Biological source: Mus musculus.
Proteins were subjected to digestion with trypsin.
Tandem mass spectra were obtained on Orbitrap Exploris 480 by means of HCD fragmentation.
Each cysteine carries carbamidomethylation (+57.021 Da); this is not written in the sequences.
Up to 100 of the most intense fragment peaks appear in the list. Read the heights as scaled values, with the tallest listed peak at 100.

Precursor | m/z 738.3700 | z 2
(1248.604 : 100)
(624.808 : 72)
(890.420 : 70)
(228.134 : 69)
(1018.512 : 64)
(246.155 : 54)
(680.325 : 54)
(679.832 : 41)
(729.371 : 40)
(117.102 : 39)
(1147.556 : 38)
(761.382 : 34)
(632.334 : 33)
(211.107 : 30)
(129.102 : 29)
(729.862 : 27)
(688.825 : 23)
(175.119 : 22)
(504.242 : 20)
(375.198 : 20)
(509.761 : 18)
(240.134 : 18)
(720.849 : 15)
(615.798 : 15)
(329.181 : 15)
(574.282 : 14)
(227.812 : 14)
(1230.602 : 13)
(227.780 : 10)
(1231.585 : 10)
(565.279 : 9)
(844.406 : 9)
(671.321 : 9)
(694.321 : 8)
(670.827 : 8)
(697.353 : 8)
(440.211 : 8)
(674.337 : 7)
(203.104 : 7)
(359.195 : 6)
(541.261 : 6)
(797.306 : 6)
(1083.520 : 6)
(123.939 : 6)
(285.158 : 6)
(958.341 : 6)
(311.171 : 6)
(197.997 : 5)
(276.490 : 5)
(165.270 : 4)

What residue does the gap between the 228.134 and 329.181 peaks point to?
The interval measures 101.047 and matches threonine (T), residue mass 101.048.

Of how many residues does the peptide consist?
Peptide length = 12 residues.

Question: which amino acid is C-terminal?
R, arginine.

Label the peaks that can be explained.
175.12 = y1 +R | 246.16 = y2 +A | 375.20 = y3 +E | 504.24 = y4 +E | 632.33 = y5 +K | 761.38 = y6 +E | 890.42 = y7 +E | 1018.51 = y8 +K | 509.76 = y8^2 | 1147.56 = y9 +E | 574.28 = y9^2 | 1248.60 = y10 +T | 624.81 = y10^2 | 688.83 = y11^2 +Q | 228.13 = b2 +VQ | 329.18 = b3 +T | 844.41 = b7 | 615.80 = b10^2 +KEE | 565.28 = y9-18^2 | 1231.59 = y10-17 | 679.83 = y11-18^2 | 680.33 = y11-17^2 | 211.11 = b2-17 | 311.17 = b3-18 | 440.21 = b4-18 | 697.35 = b6-18 | 1083.52 = b9-18 | 729.37 = precursor-18^2 | 729.86 = precursor-17^2

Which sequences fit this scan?
VQTEKEEKEEAR
How sure: 0.99
Runners-up: n/a

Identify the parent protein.
Pre-mRNA-processing factor 40 homolog A (Prpf40a, Q9R1C7), residues 442 to 453.

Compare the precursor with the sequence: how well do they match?
By calculation the m/z is 738.3705, which means an error of -0.6 ppm.

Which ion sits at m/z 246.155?
What appears at m/z 246.155 is y2, namely the last 2 residues (AR), charge 1+.